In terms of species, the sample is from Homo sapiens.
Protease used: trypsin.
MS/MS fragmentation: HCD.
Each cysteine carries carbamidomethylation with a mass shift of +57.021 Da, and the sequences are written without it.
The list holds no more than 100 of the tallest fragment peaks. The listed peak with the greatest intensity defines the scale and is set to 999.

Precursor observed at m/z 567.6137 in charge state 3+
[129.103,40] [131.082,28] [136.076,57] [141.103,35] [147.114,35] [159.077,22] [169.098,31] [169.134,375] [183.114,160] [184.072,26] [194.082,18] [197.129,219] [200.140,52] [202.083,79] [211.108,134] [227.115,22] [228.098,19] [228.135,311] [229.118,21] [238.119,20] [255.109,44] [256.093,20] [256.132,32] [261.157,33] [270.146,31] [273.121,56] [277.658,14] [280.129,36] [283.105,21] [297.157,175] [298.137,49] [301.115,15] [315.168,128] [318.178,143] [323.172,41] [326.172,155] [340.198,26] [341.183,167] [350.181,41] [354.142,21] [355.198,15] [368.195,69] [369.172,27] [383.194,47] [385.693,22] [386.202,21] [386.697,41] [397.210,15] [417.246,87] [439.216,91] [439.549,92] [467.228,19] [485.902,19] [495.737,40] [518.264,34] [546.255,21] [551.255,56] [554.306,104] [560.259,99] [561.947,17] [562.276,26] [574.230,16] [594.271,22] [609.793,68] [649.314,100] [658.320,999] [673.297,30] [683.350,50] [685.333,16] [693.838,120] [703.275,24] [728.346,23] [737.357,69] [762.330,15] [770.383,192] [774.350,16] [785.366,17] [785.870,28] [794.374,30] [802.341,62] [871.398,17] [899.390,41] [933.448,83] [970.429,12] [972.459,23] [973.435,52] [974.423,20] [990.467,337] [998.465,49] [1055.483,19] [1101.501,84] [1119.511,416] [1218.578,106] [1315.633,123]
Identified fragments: y1 +K at 147.114, y2 +N at 261.157, y2++ at 131.082, y3 +G at 318.178, y4 +V at 417.246, y5 +H at 554.306, y5++ at 277.658, y6 +E at 683.350, y7 +S at 770.383, y7++ at 385.693, y8 +Y at 933.448, y8++ at 467.228, y9 +G at 990.467, y9++ at 495.737, y10 +E at 1119.511, y10++ at 560.259, y11 +V at 1218.578, y11++ at 609.793, y12 +P at 1315.633, y12++ at 658.320, y13++ +A at 693.838, y14++ +S at 737.357, y15++ +N at 794.374, b2 +LN at 228.135, b3 +S at 315.168, b4 +A at 386.202, y1-H2O at 129.103, y9-H2O at 972.459, y9-NH3 at 973.435, y10-H2O at 1101.501, y10-H2O++ at 551.255, y12-H2O++ at 649.314, y14-H2O++ at 728.346, y15-H2O++ at 785.366, y15-NH3++ at 785.870, b2-NH3 at 211.108, b3-H2O at 297.157, b4-H2O at 368.195, a2 at 200.140, internal-AP-CO at 141.103, internal-SA at 159.077, internal-AP at 169.098, internal-PV-CO at 169.134, internal-NS-H2O at 184.072, internal-PV at 197.129, internal-NS at 202.083, internal-VE at 229.118, internal-SAP-H2O at 238.119, internal-NSA-H2O at 255.109, internal-SAP at 256.132, internal-NSA at 273.121, internal-PVE at 326.172, internal-SEH at 354.142, internal-SAPV at 355.198, internal-PVEG at 383.194, internal-APVE at 397.210, internal-PVEGY at 546.255, Y immonium at 136.076
Best match: LNSAPVEGYSEHVGNK - confident
PTMs: none
Chemical formula: C73H113N21O26
Theoretical neutral mass: 1699.8166 Da
Precursor mass error: +1.6 ppm
Source protein: Lactosylceramide alpha-2,3-sialyltransferase (ST3GAL5, Q9UNP4)
Taxon: Homo sapiens
Precursor neutral mass: 1699.819 Da
Residues the ladder does not order: none